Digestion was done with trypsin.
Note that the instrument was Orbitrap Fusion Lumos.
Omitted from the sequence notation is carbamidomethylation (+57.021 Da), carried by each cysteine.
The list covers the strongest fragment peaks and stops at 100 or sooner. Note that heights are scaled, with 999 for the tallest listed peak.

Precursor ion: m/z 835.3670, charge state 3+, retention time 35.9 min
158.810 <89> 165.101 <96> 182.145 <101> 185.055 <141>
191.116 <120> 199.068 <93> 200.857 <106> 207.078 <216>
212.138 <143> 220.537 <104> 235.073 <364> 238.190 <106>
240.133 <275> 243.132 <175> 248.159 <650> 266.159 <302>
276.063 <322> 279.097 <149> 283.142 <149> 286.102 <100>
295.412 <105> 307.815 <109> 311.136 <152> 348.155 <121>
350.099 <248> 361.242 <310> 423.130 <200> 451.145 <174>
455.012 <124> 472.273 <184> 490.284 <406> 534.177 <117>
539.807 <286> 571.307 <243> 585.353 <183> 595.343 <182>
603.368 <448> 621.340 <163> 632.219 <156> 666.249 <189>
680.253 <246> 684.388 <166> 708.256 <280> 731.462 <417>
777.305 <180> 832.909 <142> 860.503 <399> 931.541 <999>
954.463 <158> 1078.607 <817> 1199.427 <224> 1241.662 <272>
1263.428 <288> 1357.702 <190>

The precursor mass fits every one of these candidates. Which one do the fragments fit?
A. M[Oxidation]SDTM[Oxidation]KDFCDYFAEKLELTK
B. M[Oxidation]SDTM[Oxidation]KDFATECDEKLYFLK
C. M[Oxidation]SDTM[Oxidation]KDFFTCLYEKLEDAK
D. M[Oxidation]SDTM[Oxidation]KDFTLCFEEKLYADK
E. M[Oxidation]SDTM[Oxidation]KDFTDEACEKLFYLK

Select A (M[Oxidation]SDTM[Oxidation]KDFCDYFAEKLELTK). Totals of matched b and y ions: 16 for A, 3 for B, 3 for C, 3 for D and 3 for E.

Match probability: 0.99
Annotated peaks: [(248.16, "y2 +TK"), (361.24, "y3 +L"), (490.28, "y4 +E"), (603.37, "y5 +L"), (731.46, "y6 +K"), (860.50, "y7 +E"), (931.54, "y8 +A"), (1078.61, "y9 +F"), (539.81, "y9^2+"), (1241.66, "y10 +Y"), (621.34, "y10^2+"), (235.07, "b2 +M[Oxidation]S"), (350.10, "b3 +D"), (451.15, "b4 +T"), (1263.43, "b10"), (632.22, "b10^2+"), (472.27, "y4-H2O"), (585.35, "y5-H2O"), (286.10, "b3-CH4SO"), (777.31, "b7-CH4SO"), (1199.43, "b10-CH4SO"), (207.08, "a2"), (243.13, "internal-LE"), (276.06, "internal-CD"), (279.10, "internal-DY"), (283.14, "internal-YF-CO"), (311.14, "internal-YF"), (348.16, "internal-FAE"), (423.13, "internal-DFC")]